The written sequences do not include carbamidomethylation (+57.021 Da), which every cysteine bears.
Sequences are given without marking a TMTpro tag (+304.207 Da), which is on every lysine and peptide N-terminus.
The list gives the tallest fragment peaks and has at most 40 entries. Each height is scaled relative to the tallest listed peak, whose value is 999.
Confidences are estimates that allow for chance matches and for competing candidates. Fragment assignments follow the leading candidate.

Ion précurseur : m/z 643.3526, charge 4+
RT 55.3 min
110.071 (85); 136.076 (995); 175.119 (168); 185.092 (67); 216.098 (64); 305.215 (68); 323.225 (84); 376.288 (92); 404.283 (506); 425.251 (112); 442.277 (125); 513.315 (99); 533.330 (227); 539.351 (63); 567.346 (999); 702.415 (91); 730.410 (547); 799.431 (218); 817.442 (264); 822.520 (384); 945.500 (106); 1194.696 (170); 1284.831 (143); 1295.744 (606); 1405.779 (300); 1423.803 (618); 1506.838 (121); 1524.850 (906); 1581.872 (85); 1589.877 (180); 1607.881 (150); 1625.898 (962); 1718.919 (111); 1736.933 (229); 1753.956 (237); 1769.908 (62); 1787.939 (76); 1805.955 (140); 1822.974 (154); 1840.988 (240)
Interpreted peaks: 175.119 y1, 442.277 y4, 513.315 y5, 822.520 y8, 533.330 y10 2+, 1194.696 y11, 1295.744 y12, 1423.803 y13, 1524.850 y14, 1625.898 y15, 1753.956 y16, 1840.988 y17, 404.283 b1, 567.346 b2, 730.410 b3, 817.442 b4, 945.500 b5, 425.251 y4-NH3, 1405.779 y13-H2O, 1506.838 y14-H2O, 1607.881 y15-H2O, 1736.933 y16-NH3, 1822.974 y17-H2O, 799.431 b4-H2O, 376.288 a1, 539.351 a2, 702.415 a3, 216.098 int. SQ, 136.076 imm(Y), 305.215 intact tag
Best candidate: VYYSQTTQTESRPLVAPGIR
P(correct): 99%
Molecular formula: C108[13C]7H185N29[15N]2O35 | Calculated monoisotopic mass: 2569.3825 Da | Precursor mass error: -0.5 ppm | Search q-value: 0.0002 | Neutral mass: 2569.381 Da

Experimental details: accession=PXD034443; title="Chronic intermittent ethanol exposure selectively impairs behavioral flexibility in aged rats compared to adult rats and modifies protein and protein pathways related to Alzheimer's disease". Sample source (organism): Rattus norvegicus. The sample: material: hippocampus; time: aged (70 weeks old at start); tmt mix: ethanol gavage and water gavage rats; fraction: 7. The protease used was trypsin. Acquisition instrument: Q Exactive HF.